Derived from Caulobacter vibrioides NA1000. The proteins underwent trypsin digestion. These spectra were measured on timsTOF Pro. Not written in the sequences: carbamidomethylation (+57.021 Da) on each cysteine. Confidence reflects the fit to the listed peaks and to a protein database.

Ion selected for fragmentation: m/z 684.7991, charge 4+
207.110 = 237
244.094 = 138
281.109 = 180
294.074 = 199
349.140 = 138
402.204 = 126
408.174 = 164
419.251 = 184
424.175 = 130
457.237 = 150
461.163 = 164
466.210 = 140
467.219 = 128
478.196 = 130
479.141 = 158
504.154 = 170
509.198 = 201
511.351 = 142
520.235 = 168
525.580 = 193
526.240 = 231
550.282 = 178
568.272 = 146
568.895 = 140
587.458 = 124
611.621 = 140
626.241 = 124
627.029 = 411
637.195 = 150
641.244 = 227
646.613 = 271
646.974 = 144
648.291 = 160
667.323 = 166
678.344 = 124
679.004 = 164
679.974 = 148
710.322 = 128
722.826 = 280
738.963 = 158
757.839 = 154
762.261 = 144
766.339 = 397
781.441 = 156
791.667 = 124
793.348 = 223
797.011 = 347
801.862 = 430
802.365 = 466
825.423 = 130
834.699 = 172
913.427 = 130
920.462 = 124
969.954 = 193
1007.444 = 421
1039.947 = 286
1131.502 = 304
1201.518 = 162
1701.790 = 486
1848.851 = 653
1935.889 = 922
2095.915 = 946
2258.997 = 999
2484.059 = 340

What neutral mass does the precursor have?
It is 2735.167 Da, since (m/z − 1.00728) × 4 gives that value.

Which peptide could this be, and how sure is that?
- SFNEYCSFVASDKGHDESQEMLR (prob. 0.99)

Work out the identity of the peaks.
2258.997  y19
2095.915  y18
1935.889  y17
1848.851  y16
1701.790  y15
802.365  y14^2 13C
801.862  y14^2
1007.444  y8
766.339  y13^2
2484.059  y21-H2O
1039.947  y18-NH3^2
722.826  y12^2
207.110  a2
641.244  b5
793.348  y14-NH3^2
419.251  y3
834.699  y21^3
461.163  b4-NH3
1201.518  y10
757.839  y13-NH3^2
244.094  int. NE
478.196  b4

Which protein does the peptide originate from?
Chemotaxis protein methyltransferase (CCNA_00444, A0A0H3C6W0), residues 65 to 87.

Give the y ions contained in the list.
y3, y8, y10, y12, y13, y14, y15, y16, y17, y18, y19 and y21.